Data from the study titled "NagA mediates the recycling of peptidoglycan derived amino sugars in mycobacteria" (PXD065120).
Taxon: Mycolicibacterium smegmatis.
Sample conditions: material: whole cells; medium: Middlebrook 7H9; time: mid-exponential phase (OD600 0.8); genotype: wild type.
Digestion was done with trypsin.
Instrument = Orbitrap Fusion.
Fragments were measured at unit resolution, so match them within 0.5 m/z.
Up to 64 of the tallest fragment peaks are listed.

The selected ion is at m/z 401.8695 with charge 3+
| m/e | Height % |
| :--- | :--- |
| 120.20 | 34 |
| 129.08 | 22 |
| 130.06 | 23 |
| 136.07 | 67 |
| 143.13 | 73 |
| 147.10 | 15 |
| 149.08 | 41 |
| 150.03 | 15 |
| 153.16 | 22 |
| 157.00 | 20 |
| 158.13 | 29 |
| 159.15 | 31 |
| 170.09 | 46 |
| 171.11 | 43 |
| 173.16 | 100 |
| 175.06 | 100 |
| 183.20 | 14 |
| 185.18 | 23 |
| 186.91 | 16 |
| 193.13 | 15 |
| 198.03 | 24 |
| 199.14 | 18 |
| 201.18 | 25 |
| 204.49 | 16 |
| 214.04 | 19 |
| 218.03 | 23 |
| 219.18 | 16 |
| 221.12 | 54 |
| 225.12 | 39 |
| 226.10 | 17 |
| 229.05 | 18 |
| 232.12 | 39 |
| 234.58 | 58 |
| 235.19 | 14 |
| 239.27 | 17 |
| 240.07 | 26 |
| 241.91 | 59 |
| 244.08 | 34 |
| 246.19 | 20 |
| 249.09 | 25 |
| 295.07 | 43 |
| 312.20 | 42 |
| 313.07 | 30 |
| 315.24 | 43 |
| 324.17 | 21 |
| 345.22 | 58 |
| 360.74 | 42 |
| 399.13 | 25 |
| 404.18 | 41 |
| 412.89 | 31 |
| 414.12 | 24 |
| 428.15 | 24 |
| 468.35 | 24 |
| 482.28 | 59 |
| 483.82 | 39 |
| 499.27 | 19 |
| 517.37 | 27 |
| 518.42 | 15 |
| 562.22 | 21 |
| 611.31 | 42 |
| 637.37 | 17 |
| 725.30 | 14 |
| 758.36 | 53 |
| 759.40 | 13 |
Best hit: NMTVFEHLGR
How sure: 99%
Bond coverage: 7 of 9
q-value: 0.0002
From protein: Ribonuclease J (rnj, A0QVT2)
Protein positions: 30-39
Organism: Mycolicibacterium smegmatis
Neutral mass: 1202.587 Da
Residues whose order the peaks leave open: N1-M2, T3-V4
What each peak is: 120.20 -> imm(F); 175.06 -> y1; 218.03 -> a2; 229.05 -> b2-NH3; 232.12 -> y2; 246.19 -> b2; 345.22 -> y3; 428.15 -> b4-H2O; 482.28 -> y4; 611.31 -> y5; 758.36 -> y6; 759.40 -> y6 M+1